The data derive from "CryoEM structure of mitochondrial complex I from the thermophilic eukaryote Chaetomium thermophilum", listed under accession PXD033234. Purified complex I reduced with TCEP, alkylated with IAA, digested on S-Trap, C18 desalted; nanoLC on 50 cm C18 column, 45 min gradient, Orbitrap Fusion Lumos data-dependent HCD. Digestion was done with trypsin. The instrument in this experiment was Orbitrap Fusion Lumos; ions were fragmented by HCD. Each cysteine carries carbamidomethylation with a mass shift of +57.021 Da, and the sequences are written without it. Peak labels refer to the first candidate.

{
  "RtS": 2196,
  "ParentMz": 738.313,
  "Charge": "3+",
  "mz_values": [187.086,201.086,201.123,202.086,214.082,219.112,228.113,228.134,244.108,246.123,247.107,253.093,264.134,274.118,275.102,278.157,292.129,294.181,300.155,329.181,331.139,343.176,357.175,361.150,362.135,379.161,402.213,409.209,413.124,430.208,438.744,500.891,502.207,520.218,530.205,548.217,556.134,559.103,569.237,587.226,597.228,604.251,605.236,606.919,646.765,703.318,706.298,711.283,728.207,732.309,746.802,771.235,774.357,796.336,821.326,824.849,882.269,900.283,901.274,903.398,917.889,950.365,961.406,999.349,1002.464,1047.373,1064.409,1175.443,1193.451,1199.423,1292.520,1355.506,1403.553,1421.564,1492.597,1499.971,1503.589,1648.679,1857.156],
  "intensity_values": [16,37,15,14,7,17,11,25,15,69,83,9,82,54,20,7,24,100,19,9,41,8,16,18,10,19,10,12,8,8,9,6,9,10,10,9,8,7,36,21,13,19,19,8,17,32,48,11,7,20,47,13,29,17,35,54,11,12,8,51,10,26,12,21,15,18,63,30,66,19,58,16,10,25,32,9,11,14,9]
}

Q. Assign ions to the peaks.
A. [(294.18, "y_2"), (409.21, "y_3"), (569.24, "y_4"), (706.30, "y_5"), (821.33, "y_6"), (950.37, "y_7"), (1064.41, "y_8"), (1193.45, "y_9"), (597.23, "y_9^2"), (1292.52, "y_10"), (646.77, "y_10^2"), (1421.56, "y_11"), (711.28, "y_11^2"), (1492.60, "y_12"), (746.80, "y_12^2"), (796.34, "y_13^2"), (1648.68, "y_14"), (824.85, "y_14^2"), (917.89, "y_15^2"), (961.41, "y_16^2"), (292.13, "b_2"), (379.16, "b_3"), (1047.37, "y_8-17"), (1175.44, "y_9-18"), (1403.55, "y_11-18"), (274.12, "b_2-18"), (275.10, "b_2-17"), (361.15, "b_3-18"), (362.14, "b_3-17"), (548.22, "b_4-17"), (604.25, "b_5-18"), (605.24, "b_5-17"), (703.32, "b_6-18"), (774.36, "b_7-18"), (903.40, "b_8-18"), (1002.46, "b_9-18"), (264.13, "a_2"), (732.31, "precursor-18^3"), (201.09, "internal-AE"), (228.13, "internal-GVA"), (244.11, "internal-WG"), (253.09, "internal-DH"), (300.16, "internal-VAE"), (331.14, "internal-SWG"), (343.18, "internal-WGV"), (357.18, "internal-GVAE"), (413.12, "internal-DHC"), (430.21, "internal-SWGV")]

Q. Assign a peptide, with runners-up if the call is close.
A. QYSWGVAEVENEDHCDFK
Assignment confidence: 99%

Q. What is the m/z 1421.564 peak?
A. You are looking at y_11 at m/z 1421.564, which corresponds to the last 11 residues (EVENEDHCDFK), charge 1+.

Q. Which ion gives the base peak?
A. The peak at m/z 294.181 is assigned to y_2, which represents the last 2 residues (FK), charge 1+.

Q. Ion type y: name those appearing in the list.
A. y2, y3, y4, y5, y6, y7, y8, y9, y10, y11, y12, y13, y14, y15 and y16.

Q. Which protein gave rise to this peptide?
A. Putative GTP binding protein (CTHT_0061230, G0SF92, Chaetomium thermophilum), residues 251 to 268.